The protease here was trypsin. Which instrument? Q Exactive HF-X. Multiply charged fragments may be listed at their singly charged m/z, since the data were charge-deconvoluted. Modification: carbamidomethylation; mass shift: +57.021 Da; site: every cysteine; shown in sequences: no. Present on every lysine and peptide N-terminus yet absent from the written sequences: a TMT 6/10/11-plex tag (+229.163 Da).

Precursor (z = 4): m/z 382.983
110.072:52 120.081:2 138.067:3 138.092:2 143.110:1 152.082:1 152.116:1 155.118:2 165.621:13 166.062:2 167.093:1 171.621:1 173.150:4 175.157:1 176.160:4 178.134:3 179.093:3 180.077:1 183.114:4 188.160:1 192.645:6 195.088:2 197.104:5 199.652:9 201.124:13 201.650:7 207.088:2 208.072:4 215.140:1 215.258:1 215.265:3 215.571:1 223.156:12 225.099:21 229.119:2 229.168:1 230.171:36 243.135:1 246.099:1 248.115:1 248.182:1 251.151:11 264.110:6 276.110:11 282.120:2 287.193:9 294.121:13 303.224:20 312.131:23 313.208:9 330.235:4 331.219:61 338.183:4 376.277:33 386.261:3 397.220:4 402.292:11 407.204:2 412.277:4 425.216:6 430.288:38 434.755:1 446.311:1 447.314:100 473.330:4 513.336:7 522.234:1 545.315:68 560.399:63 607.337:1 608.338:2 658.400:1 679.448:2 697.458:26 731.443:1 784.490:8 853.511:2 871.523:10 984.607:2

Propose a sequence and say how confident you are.
TVDLSSHLAK
Probability: 99%

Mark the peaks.
376.277: y1, 447.314: y2, 560.399: y3, 697.458: y4, 784.490: y5, 871.523: y6, 984.607: y7, 331.219: b1, 430.288: b2, 545.315: b3, 658.400: b4, 679.448: y4-H2O, 853.511: y6-H2O, 412.277: b2-H2O, 303.224: a1, 402.292: a2, 183.114: LS-H2O internal, 197.104: SH-CO internal, 201.124: LS internal, 207.088: SH-H2O internal, 223.156: HL-CO internal, 225.099: SH internal, 229.119: DL internal, 251.151: HL internal, 294.121: SSH-H2O internal, 312.131: SSH internal, 338.183: SHL internal, 425.216: LSSH internal, 110.072: Imm-H, 230.171: intact tag